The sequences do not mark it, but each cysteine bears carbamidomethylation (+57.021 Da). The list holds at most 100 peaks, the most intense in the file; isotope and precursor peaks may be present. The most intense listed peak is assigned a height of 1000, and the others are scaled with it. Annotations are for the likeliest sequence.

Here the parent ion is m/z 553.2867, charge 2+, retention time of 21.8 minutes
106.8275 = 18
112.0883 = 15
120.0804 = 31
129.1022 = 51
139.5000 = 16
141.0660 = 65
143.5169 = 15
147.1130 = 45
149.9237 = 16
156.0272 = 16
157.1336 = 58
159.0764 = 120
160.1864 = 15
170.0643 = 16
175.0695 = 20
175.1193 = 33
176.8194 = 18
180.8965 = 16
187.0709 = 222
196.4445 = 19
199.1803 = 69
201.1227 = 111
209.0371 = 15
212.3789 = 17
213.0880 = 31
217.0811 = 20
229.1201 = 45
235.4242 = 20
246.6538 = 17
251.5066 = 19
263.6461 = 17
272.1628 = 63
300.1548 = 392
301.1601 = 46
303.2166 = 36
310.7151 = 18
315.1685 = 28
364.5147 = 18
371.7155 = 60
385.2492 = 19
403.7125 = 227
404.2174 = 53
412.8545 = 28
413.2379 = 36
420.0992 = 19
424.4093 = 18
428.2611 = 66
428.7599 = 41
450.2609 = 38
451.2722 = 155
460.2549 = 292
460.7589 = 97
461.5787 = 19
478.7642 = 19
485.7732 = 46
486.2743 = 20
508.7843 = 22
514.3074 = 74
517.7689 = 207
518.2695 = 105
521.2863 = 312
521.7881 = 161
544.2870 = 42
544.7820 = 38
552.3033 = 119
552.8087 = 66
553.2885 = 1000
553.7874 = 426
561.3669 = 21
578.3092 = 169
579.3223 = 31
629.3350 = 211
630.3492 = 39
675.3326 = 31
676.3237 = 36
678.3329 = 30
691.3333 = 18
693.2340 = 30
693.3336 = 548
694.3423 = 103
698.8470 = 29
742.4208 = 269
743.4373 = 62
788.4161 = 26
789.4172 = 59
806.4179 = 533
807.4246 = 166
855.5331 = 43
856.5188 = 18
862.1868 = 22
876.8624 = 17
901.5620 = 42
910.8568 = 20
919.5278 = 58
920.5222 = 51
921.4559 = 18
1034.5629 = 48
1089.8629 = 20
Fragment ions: 147.1130 y1, 303.2166 y2, 578.3092 y4, 693.3336 y5, 806.4179 y6, 403.7125 y6++, 460.2549 y7++, 517.7689 y8++, 187.0709 b2, 300.1548 b3, 413.2379 b4, 129.1022 y1-H2O, 514.3074 y4-CH4SO, 629.3350 y5-CH4SO, 742.4208 y6-CH4SO, 371.7155 y6-CH4SO++, 159.0764 a2, 272.1628 a3, 521.2863 p-CH4SO++, 544.2870 p-H2O++, 553.2885 p++, 201.1227 int. DI-CO, 229.1201 int. DI, 112.0883 imm R-NH3, 301.1601 b3 iso1, 404.2174 y6++ iso1, 460.7589 y7++ iso1, 518.2695 y8++ iso1, 521.7881 p-CH4SO++ iso1, 553.7874 p++ iso1, 694.3423 y5 iso1, 807.4246 y6 iso1
First choice: ADILDQM(ox)RK [0.99]
Modified residues: oxidation on M7; Bond coverage: 7 of 8; Residues the ladder does not order: Q6-M7

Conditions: Source species: Homo sapiens. Cleaved with trypsin. Fragmentation: HCD.